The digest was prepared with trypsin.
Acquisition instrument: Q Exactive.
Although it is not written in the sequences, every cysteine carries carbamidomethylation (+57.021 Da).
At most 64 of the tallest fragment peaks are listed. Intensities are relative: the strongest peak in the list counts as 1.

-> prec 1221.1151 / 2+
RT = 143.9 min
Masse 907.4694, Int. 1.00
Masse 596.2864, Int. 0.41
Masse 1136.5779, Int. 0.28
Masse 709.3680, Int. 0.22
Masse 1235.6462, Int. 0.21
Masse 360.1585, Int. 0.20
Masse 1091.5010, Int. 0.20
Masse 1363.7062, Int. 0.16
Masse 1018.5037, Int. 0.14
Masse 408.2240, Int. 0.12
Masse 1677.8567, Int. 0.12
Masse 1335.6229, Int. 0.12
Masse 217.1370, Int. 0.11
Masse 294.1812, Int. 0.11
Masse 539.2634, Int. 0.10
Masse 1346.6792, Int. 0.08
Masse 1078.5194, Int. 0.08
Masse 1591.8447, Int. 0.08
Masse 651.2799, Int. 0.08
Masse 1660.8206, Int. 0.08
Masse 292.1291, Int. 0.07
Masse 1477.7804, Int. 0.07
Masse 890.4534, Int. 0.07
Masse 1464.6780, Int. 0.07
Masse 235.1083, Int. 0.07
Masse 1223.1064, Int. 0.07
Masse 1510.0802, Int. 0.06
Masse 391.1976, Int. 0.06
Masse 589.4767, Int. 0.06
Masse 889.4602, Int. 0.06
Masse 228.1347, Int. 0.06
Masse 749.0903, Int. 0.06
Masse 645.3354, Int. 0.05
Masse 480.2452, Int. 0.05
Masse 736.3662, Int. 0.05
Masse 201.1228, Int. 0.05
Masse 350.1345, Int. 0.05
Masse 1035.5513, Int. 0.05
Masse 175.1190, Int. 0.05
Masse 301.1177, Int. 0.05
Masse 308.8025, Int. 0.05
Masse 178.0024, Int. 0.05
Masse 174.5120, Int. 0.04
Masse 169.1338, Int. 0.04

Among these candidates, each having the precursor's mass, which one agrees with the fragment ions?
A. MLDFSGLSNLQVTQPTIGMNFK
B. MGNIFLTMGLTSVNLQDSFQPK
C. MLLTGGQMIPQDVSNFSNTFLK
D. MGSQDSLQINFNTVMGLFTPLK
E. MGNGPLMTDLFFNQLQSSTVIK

Choose A, MLDFSGLSNLQVTQPTIGMNFK. How many b and y ions does each candidate match? 13 for A, 1 for B, 0 for C, 1 for D and 0 for E.

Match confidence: 99%
What each peak is:
  201.1228 int. LS
  217.1370 a2
  228.1347 int. NL
  235.1083 int. FS
  292.1291 int. FSG
  294.1812 y2
  350.1345 int. DFS
  360.1585 b3
  391.1976 y3-NH3
  408.2240 y3
  539.2634 y4
  596.2864 y5
  651.2799 b6
  709.3680 y6
  889.4602 y8-H2O
  907.4694 y8
  1018.5037 y9-NH3
  1078.5194 b10
  1136.5779 y10
  1235.6462 y11
  1346.6792 y12-NH3
  1363.7062 y12
  1660.8206 y15-NH3
  1677.8567 y15
Probable co-eluting peptide: VSHQAVLSVDETGTEAAAVTTMEIMPMSMPEIMR [z=3] - y1 175.1190, y5 645.3354, y9 1091.5010, y11 1335.6229, y12 1464.6780